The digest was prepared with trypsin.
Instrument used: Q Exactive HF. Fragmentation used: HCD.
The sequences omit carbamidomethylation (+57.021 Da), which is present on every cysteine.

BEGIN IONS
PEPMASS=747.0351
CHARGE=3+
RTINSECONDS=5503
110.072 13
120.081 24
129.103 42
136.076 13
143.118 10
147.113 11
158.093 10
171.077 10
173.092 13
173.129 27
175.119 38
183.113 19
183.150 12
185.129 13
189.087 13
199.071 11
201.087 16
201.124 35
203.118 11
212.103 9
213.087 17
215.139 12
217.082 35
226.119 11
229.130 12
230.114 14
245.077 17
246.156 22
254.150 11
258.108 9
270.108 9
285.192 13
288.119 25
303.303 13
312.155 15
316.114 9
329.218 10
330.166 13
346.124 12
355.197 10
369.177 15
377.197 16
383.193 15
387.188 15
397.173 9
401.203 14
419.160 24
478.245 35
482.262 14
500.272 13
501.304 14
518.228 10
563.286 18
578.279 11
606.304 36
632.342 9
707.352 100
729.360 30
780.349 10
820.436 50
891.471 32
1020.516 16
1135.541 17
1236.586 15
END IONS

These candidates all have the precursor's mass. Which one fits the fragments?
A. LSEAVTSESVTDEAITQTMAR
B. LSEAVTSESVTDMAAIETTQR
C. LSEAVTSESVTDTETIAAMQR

LSEAVTSESVTDEAITQTMAR, labeled A. Matched ions (b and y): 15 for A, 8 for B and 8 for C.

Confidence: 0.99
Marked peaks:
158.093 y1-NH3
171.077 internal TS-H2O
173.092 internal EA-CO
173.129 a2
175.119 y1
183.113 b2-H2O
185.129 internal AI
189.087 internal TS
199.071 internal SE-H2O
201.087 internal EA
201.124 b2
212.103 internal TQ-H2O
215.139 internal IT
217.082 internal SE
229.130 y2-NH3
230.114 internal TQ
245.077 internal DE
246.156 y2
270.108 internal SEA-H2O
288.119 internal SEA
312.155 b3-H2O
316.114 internal DEA
330.166 b3
346.124 internal TDE
377.197 y3
383.193 b4-H2O
387.188 internal SEAV
401.203 b4
478.245 y4
482.262 b5-H2O
500.272 b5
606.304 y5
707.352 y6
820.436 y7
891.471 y8
1020.516 y9
1135.541 y10
1236.586 y11